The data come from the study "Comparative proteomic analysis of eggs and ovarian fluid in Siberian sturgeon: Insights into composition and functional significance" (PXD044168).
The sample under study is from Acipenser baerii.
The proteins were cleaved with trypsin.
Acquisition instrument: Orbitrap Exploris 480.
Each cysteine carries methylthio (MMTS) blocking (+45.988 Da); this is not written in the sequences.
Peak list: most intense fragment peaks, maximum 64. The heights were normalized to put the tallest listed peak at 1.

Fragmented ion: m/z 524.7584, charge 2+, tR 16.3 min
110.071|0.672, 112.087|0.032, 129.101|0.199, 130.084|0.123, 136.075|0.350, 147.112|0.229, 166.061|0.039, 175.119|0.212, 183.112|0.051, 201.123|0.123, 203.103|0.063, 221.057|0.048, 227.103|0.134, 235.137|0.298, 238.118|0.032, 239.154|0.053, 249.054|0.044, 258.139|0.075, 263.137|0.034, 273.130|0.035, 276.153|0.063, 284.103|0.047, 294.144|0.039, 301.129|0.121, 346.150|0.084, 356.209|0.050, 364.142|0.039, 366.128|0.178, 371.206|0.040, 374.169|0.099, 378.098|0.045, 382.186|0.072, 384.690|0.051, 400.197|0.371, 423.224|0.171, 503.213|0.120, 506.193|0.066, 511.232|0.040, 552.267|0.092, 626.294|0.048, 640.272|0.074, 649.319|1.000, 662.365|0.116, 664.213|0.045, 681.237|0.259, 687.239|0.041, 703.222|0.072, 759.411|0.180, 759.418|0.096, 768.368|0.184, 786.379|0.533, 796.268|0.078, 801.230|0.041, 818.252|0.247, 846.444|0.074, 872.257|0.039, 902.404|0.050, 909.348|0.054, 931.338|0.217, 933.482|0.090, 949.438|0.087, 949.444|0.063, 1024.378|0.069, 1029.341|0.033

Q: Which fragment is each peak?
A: 649.319 (y5), 110.071 (imm(H)), 786.379 (y6), 400.197 (b3), 136.075 (imm(Y)), 147.112 (y1), 129.101 (y1-H2O), 768.368 (y6-H2O), 423.224 (y3), 227.103 (PE internal), 130.084 (y1-NH3), 301.129 (YH internal), 503.213 (PEFE internal), 374.169 (PEF internal), 552.267 (y4), 382.186 (b3-H2O), 276.153 (y2), 949.444 (y7), 384.690 (y6-H2O(2+)), 902.404 (b7), 626.294 (b5), 511.232 (HPEF internal), 263.137 (b2)

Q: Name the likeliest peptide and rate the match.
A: VYHPEFEK (prob. 99%)

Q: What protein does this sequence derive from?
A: Gelsolin (GSN, A0AAD8CRW3, Acipenser oxyrinchus), residues 2 to 9.

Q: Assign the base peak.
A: The peak at m/z 649.319 belongs to y5, i.e. the last 5 residues (PEFEK), charge 1+.

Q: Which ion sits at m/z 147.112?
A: Assignment for m/z 147.112: y1, i.e. the last residue (K), charge 1+.

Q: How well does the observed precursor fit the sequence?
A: A theoretical m/z of 524.7585 puts the error at -0.3 ppm.